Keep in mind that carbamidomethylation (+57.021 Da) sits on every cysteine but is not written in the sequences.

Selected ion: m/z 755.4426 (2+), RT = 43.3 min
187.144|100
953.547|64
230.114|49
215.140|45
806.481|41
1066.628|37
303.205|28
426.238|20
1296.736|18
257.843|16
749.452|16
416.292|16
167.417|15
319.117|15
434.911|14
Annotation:
a2: 187.14
b2: 215.14
internal TQ: 230.11
y3: 303.21
y4: 416.29
b4-H2O: 426.24
y7: 749.45
y8: 806.48
y9: 953.55
y10: 1066.63
Best hit: TITQLFGGYLLGVK
Confidence: 99%
Explained intensity: 84%
Bonds covered: 7 of 13
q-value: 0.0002

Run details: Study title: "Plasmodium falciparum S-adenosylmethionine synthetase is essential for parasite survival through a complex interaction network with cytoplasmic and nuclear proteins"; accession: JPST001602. The sample: organism: Plasmodium falciparum; strain: NF54; extract: streptavidin pull-down of biotinylated proteins; method: nanoLC-MS/MS Orbitrap Exploris 480 DDA positive mode. Digestion enzyme: trypsin. Spectra were acquired by HCD fragmentation.